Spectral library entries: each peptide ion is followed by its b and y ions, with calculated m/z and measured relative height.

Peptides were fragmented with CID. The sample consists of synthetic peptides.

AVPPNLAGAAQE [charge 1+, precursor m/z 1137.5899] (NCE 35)
663.382[2] [b7]
791.441[3] [b9]
862.478[5] [b10]
870.432[1] [y9]
967.484[100] [y10]
990.537[7] [b11]

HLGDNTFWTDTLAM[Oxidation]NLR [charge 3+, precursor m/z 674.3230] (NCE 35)
251.150[2] [b2]
288.203[5] [y2]
310.663[3] [y5 2+]
367.205[3] [y6 2+]
393.182[2] [b7 2+]
402.246[13] [y3]
417.729[3] [y7 2+]
423.199[3] [b4]
475.242[2] [y8 2+]
486.222[12] [b8 2+]
525.766[8] [y9 2+]
537.242[15] [b5]
549.281[29] [y4]
594.259[4] [b10 2+]
618.806[10] [y10 2+]
620.318[100] [y5]
638.289[11] [b6]
644.783[33] [b11 2+]
692.340[54] [y11 2+]
701.325[26] [b12 2+]
733.403[14] [y6]
736.844[24] [b13 2+]
742.864[2] [y12 2+]
785.358[32] [b7]
799.885[1] [y13 2+]
810.362[16] [b14 2+]
834.450[9] [y7]
867.383[7] [b15 2+]
885.909[4] [y15 2+]
923.925[32] [b16 2+]
949.477[10] [y8]
971.437[14] [b8]
1050.525[8] [y9]
1072.485[4] [b9]
1187.512[3] [b10]
1236.604[3] [y10]
1288.559[3] [b11]

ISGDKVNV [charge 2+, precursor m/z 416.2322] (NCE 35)
201.123[39] [b2]
232.129[5] [y2]
357.693[11] [b7 2+]
359.690[2] [y7 2+]
373.172[3] [b4]
459.293[2] [y4]
501.267[2] [b5]
574.320[2] [y5]
600.335[7] [b6]
631.341[100] [y6]
714.378[14] [b7]
718.373[54] [y7]

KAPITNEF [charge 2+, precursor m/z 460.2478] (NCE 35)
166.086[47] [y1]
200.139[16] [b2]
295.129[12] [y2]
297.192[1] [b3]
313.187[3] [b6 2+]
377.708[30] [b7 2+]
409.172[15] [y3]
410.276[68] [b4]
510.219[40] [y4]
511.324[33] [b5]
623.304[4] [y5]
625.367[20] [b6]
720.356[34] [y6]
754.409[100] [b7]
791.393[2] [y7]

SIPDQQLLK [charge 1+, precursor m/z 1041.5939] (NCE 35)
373.281[2] [y3]
501.340[3] [y4]
629.398[20] [y5]
669.320[2] [b6]
744.425[1] [y6]
782.404[5] [b7]
841.478[100] [y7]
895.488[2] [b8]

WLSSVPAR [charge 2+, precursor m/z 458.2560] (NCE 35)
175.119[1] [y1]
300.171[43] [b2]
343.209[15] [y3]
387.203[6] [b3]
442.277[5] [y4]
529.309[10] [y5]
573.303[7] [b5]
616.341[100] [y6]
729.425[3] [y7]

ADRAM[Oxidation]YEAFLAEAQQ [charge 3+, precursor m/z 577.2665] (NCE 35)
275.135[3] [y2]
281.126[2] [b5 2+]
346.172[5] [y3]
362.658[2] [b6 2+]
414.210[3] [b4]
427.179[6] [b7 2+]
462.698[12] [b8 2+]
475.215[12] [y4]
536.232[29] [b9 2+]
546.252[29] [y5]
561.245[15] [b5]
592.774[25] [b10 2+]
628.292[29] [b11 2+]
659.336[20] [y6]
692.814[34] [b12 2+]
724.308[3] [b6]
728.332[42] [b13 2+]
772.364[6] [y13 2+]
792.362[100] [b14 2+]
806.404[8] [y7]
853.351[3] [b7]
877.441[2] [y8]
924.388[5] [b8]
1006.484[5] [y9]
1071.456[3] [b9]

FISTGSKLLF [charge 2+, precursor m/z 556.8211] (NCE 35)
166.086[16] [y1]
261.160[30] [b2]
279.170[10] [y2]
348.192[7] [b3]
392.254[5] [y3]
417.740[6] [b8 2+]
426.745[2] [y8 2+]
449.239[3] [b4]
474.282[33] [b9 2+]
483.287[9] [y9 2+]
506.261[4] [b5]
520.349[6] [y4]
593.293[3] [b6]
607.381[6] [y5]
664.403[16] [y6]
721.388[15] [b7]
765.451[11] [y7]
834.472[27] [b8]
852.483[100] [y8]
947.556[58] [b9]
965.567[2] [y9]

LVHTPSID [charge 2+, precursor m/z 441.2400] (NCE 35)
134.045[32] [y1]
213.160[12] [b2]
226.137[10] [b4 2+]
247.129[27] [y2]
318.179[8] [b6 2+]
334.161[15] [y3]
335.164[7] [y6 2+]
350.219[19] [b3]
374.721[78] [b7 2+]
384.698[41] [y7 2+]
431.214[29] [y4]
451.266[18] [b4]
532.261[53] [y5]
548.319[8] [b5]
635.351[85] [b6]
669.320[29] [y6]
748.435[100] [b7]
768.389[8] [y7]